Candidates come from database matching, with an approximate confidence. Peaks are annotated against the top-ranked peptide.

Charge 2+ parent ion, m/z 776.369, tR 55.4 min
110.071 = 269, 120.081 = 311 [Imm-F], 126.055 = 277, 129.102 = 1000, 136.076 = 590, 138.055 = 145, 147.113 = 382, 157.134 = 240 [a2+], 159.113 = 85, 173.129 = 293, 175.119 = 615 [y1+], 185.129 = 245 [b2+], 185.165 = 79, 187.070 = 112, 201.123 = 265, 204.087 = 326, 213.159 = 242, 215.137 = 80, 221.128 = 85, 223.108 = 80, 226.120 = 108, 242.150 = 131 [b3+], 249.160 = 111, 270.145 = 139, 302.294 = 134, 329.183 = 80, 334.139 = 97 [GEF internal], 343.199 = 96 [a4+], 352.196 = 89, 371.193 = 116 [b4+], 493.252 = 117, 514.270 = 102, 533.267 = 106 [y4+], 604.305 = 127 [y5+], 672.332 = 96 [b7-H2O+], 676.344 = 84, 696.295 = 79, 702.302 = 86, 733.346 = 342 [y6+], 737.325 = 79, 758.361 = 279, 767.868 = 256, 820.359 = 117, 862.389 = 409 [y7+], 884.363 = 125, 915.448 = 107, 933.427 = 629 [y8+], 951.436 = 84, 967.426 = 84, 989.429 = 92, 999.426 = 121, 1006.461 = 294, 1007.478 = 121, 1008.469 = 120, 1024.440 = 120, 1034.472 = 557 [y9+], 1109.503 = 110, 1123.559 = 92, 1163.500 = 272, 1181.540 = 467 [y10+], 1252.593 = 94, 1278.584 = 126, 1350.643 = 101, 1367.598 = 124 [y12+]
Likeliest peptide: LAGEFTAEEATQER
Est. probability: 50%
Runners-up: IAGEFTAEEATQER 50%
Precursor neutral mass: 1550.723 Da

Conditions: Proteins were digested with trypsin.